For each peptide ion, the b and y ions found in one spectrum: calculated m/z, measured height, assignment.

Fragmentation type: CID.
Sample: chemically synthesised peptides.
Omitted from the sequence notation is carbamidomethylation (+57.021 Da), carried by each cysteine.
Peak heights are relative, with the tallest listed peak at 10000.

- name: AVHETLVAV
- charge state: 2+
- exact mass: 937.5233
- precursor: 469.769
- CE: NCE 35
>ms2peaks
171.113;363 (b2+)
189.123;4282 (y2+)
288.192;515 (y3+)
308.172;92 (b3+)
326.177;45 (b6++)
375.711;620 (b7++)
384.716;23 (y7++)
401.276;83 (y4+)
411.229;10000 (b8++)
434.250;12 (y8++)
437.214;56 (b4+)
502.324;26 (y5+)
538.262;129 (b5+)
631.366;35 (y6+)
651.346;1265 (b6+)
750.414;9526 (b7+)
768.425;41 (y7+)
821.452;7349 (b8+)

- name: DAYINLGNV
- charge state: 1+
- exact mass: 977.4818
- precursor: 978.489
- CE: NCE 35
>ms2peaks
289.151;65 (y3+)
350.135;869 (b3+)
402.235;519 (y4+)
463.219;781 (b4+)
516.278;3760 (y5+)
577.262;2439 (b5+)
629.362;2021 (y6+)
690.346;10000 (b6+)
747.367;2520 (b7+)
792.425;1797 (y7+)
861.410;4160 (b8+)
863.462;184 (y8+)

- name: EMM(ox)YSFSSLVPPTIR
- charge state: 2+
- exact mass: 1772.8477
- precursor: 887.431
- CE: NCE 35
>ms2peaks
261.090;36 (b2+)
288.203;159 (y2+)
389.251;137 (y3+)
398.258;124 (y7++)
408.126;155 (b3+)
485.290;102 (y9++)
486.303;240 (y4+)
583.356;10000 (y5+)
658.221;186 (b5+)
682.425;891 (y6+)
757.390;476 (y13++)
795.509;808 (y7+)
805.290;545 (b6+)
882.541;53 (y8+)
969.573;308 (y9+)
979.354;222 (b8+)
1092.438;565 (b9+)
1116.641;454 (y10+)
1191.506;4421 (b10+)
1203.673;370 (y11+)
1288.559;285 (b11+)
1366.737;146 (y12+)
1385.612;164 (b12+)
1486.659;42 (b13+)
1513.772;211 (y13+)
1599.743;186 (b14+)
1644.812;66 (y14+)

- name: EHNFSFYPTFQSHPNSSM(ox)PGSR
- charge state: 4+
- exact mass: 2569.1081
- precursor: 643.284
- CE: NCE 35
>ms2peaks
191.079;18 (b3++)
208.616;53 (y4++)
262.151;60 (y2+)
267.109;166 (b2+)
282.134;157 (y5++)
308.130;42 (b5++)
319.172;33 (y3+)
369.166;145 (y7++)
381.152;221 (b3+)
381.664;344 (b6++)
416.225;507 (y4+)
426.187;81 (y8++)
434.195;40 (y12+++)
463.196;2430 (b7++)
474.714;621 (y9++)
483.218;252 (y13+++)
511.722;405 (b8++)
516.900;24 (y14+++)
528.220;574 (b4+)
541.572;184 (b13+++)
543.243;4177 (y10++)
549.251;10000 (y15+++)
562.246;642 (b9++)
563.261;215 (y5+)
586.759;989 (y11++)
603.606;1676 (y16+++)
615.252;1700 (b5+)
635.780;413 (b10++)
650.789;80 (y12++)
652.628;186 (y17+++)
724.323;1116 (y13++)
743.325;126 (b12++)
751.322;80 (b19+++)
762.321;1897 (b6+)
774.847;976 (y14++)
799.339;326 (b21+++)
811.855;296 (b13++)
814.362;5713 (y21+++)
823.373;7402 (y15++)
860.381;74 (b14++)
904.905;154 (y16++)
917.403;117 (b15++)
925.384;3206 (b7+)
948.420;94 (y9+)
960.919;33 (b16++)
978.439;78 (y17++)
1004.435;161 (b17++)
1022.437;18 (b8+)
1077.952;83 (b18++)
1085.479;90 (y10+)
1095.489;45 (y19++)
1123.484;132 (b9+)
1152.511;17 (y20++)
1172.511;76 (y11+)

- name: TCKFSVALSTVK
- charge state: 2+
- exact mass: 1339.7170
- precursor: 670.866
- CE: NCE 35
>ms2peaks
246.181;172 (y2+)
262.086;2305 (b2+)
309.695;17 (y6++)
347.229;327 (y3+)
359.229;51 (y7++)
362.178;30 (b6++)
390.181;1011 (b3+)
397.697;26 (b7++)
434.261;1367 (y4+)
454.239;291 (b8++)
476.279;72 (y9++)
497.755;70 (b9++)
537.249;2788 (b4+)
540.327;4834 (y10++)
547.345;1048 (y5+)
548.279;356 (b10++)
597.813;155 (b11++)
618.382;2656 (y6+)
620.342;1930 (y11++)
624.281;562 (b5+)
717.451;1465 (y7+)
723.349;974 (b6+)
794.387;455 (b7+)
804.483;7310 (y8+)
907.471;967 (b8+)
951.551;10000 (y9+)
994.503;333 (b9+)
1079.646;4297 (y10+)
1095.550;247 (b10+)
1194.619;452 (b11+)
1239.677;13 (y11+)

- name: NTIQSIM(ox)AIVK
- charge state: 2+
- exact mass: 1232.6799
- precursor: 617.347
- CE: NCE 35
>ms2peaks
216.098;1296 (b2+)
246.181;1003 (y2+)
289.173;1 (y5++)
329.182;2256 (b3+)
359.265;477 (y3+)
389.231;16 (y7++)
430.302;846 (y4+)
453.260;379 (y8++)
457.241;760 (b4+)
509.802;4219 (y9++)
544.273;579 (b5+)
560.326;388 (y10++)
577.338;2148 (y5+)
657.357;218 (b6+)
690.422;1389 (y6+)
777.454;5605 (y7+)
804.392;247 (b7+)
875.429;277 (b8+)
905.512;10000 (y8+)
988.513;927 (b9+)
1018.597;2805 (y9+)
1087.582;1061 (b10+)
1119.644;7 (y10+)

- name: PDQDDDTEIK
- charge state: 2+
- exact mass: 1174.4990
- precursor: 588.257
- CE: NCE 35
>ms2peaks
213.087;3608 (b2+)
260.197;6055 (y2+)
303.161;160 (y5++)
341.146;3066 (b3+)
389.239;1002 (y3+)
418.188;208 (y7++)
456.173;6489 (b4+)
482.217;1091 (y8++)
490.287;9712 (y4+)
539.730;1147 (y9++)
571.199;7847 (b5+)
605.314;6040 (y5+)
686.226;8037 (b6+)
720.341;8872 (y6+)
787.274;768 (b7+)
835.368;8647 (y7+)
916.317;7598 (b8+)
963.427;10000 (y8+)
1029.401;3020 (b9+)
1078.453;8838 (y9+)

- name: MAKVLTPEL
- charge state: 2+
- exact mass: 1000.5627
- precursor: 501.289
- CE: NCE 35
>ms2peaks
203.085;505 (b2+)
261.145;255 (y2+)
272.170;26 (b5++)
331.180;205 (b3+)
358.197;5229 (y3+)
371.220;284 (b7++)
400.250;217 (y7++)
430.248;321 (b4+)
435.741;4365 (b8++)
435.768;4365 (y8++)
459.245;10000 (y4+)
543.332;9385 (b5+)
572.329;228 (y5+)
644.380;5410 (b6+)
671.397;353 (y6+)
741.433;480 (b7+)
799.492;1260 (y7+)
870.475;2107 (b8+)
870.529;2107 (y8+)

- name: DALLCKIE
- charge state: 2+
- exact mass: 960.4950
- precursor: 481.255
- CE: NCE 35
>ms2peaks
148.060;1371 (y1+)
187.071;1764 (b2+)
261.145;436 (y2+)
300.155;5972 (b3+)
331.681;248 (y5++)
351.186;162 (b6++)
388.223;6177 (y6++)
389.239;1135 (y3+)
407.728;717 (b7++)
413.239;4492 (b4+)
423.741;168 (y7++)
549.270;10000 (y4+)
573.270;790 (b5+)
662.354;9561 (y5+)
701.365;969 (b6+)
775.438;1792 (y6+)
814.449;6675 (b7+)
846.475;9 (y7+)

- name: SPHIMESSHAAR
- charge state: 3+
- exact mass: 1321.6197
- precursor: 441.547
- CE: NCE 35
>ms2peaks
159.100;170 (y3++)
161.579;19 (b3++)
175.119;739 (y1+)
185.092;1147 (b2+)
218.121;161 (b4++)
227.630;3130 (y4++)
246.156;901 (y2+)
271.146;659 (y5++)
283.641;209 (b5++)
314.662;4262 (y6++)
317.193;3741 (y3+)
322.151;805 (b3+)
348.163;1631 (b6++)
435.195;4654 (b8++)
435.235;4654 (b4+)
444.703;1947 (y8++)
454.252;1535 (y4+)
501.245;10000 (y9++)
503.724;1198 (b9++)
539.243;953 (b10++)
541.284;1326 (y5+)
566.276;589 (b5+)
569.775;9481 (y10++)
618.301;492 (y11++)
628.316;1358 (y6+)
695.318;751 (b6+)
757.359;782 (y7+)
782.350;129 (b7+)
869.382;277 (b8+)
888.399;540 (y8+)
1001.483;49 (y9+)

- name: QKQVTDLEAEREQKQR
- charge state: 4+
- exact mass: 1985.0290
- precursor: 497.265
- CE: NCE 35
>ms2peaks
152.092;16 (y2++)
175.119;114 (y1+)
216.140;44 (y3++)
230.129;13 (y5+++)
257.161;43 (b2+)
280.169;959 (y4++)
282.163;1436 (y6+++)
293.171;89 (b5++)
303.178;295 (y2+)
325.177;38 (y7+++)
344.690;40 (y5++)
348.856;930 (y8+++)
385.219;79 (b3+)
391.871;1116 (y9+++)
407.227;264 (b7++)
422.741;485 (y6++)
429.565;10000 (y10+++)
431.272;316 (y3+)
433.561;103 (b11+++)
467.908;2089 (y11+++)
471.748;323 (b8++)
476.576;78 (b12+++)
484.288;687 (b4+)
487.262;763 (y7++)
501.590;562 (y12+++)
507.267;32 (b9++)
519.262;7 (b13+++)
522.781;8408 (y8++)
534.613;1254 (y13+++)
559.331;98 (y4+)
571.788;2471 (b10++)
577.299;2301 (y14+++)
585.336;86 (b5+)
587.302;8496 (y9++)
604.646;129 (b15+++)
619.997;266 (y15+++)
643.844;4614 (y10++)
688.374;98 (y5+)
700.362;278 (b6+)
701.358;4993 (y11++)
714.360;365 (b12++)
751.882;1050 (y12++)
778.389;173 (b13++)
813.446;45 (b7+)
842.437;10 (b14++)
844.475;15 (y6+)
865.445;10 (y14++)
942.489;16 (b8+)
973.517;4 (y7+)
1044.554;7 (y8+)
1142.569;18 (b10+)

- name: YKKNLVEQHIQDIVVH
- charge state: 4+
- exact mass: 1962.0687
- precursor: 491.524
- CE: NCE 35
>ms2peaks
156.077;2136 (y1+)
234.152;68 (y4++)
255.145;745 (y2+)
267.655;30 (b4++)
292.166;380 (b2+)
292.504;380 (b7+++)
320.847;49 (y8+++)
324.197;470 (b5++)
354.214;1054 (y3+)
355.695;369 (y6++)
373.732;3201 (b6++)
380.877;726 (b9+++)
406.547;338 (y10+++)
412.237;2069 (y7++)
418.572;871 (b10+++)
420.261;207 (b3+)
438.253;909 (b7++)
439.570;1191 (y11+++)
461.258;1925 (b11+++)
467.298;1077 (y4+)
477.265;260 (y12+++)
480.767;1605 (y8++)
499.600;1272 (b12+++)
502.282;224 (b8++)
515.279;53 (y13+++)
534.303;333 (b4+)
537.295;1479 (b13+++)
544.796;1348 (y9++)
557.977;3398 (y14+++)
570.318;272 (b14+++)
570.812;10000 (b9++)
582.325;2878 (y5+)
600.676;8735 (y15+++)
603.340;693 (b15+++)
609.317;5229 (y10++)
627.354;1973 (b10++)
647.388;553 (b5+)
658.852;2825 (y11++)
691.383;256 (b11++)
710.383;2460 (y6+)
715.394;338 (y12++)
746.456;147 (b6+)
748.896;1931 (b12++)
772.415;259 (y13++)
805.438;3914 (b13++)
823.467;607 (y7+)
836.462;68 (y14++)
854.973;6831 (b14++)
875.499;75 (b7+)
960.526;238 (y8+)
1003.557;85 (b8+)
1088.585;7 (y9+)